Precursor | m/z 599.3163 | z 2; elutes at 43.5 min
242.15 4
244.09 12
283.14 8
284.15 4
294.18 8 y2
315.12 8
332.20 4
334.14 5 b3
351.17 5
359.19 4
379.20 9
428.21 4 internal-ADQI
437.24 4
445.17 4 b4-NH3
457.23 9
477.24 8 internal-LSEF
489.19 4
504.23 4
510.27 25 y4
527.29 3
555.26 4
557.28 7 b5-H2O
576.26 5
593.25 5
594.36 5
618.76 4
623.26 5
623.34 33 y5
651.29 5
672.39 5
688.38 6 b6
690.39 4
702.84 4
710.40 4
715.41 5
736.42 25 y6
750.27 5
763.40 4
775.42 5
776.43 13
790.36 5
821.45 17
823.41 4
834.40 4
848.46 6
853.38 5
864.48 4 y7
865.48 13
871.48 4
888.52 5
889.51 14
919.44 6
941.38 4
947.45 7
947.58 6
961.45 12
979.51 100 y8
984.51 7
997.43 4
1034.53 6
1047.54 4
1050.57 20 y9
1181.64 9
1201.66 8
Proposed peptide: FADQILSEFK (prob. 0.99)
Formula: C56H84N12O17 | Calculated mass: 1196.6077 Da | Precursor error: +8.6 ppm | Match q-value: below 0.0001 | Observed mass: 1196.618 Da

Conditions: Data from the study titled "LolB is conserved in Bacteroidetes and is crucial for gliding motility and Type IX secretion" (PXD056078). Taxonomy: Flavobacterium johnsoniae. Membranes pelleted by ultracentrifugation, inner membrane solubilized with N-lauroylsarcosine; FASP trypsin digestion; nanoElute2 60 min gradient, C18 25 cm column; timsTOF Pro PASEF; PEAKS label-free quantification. Protease for the digest: trypsin. Instrument: timsTOF Pro.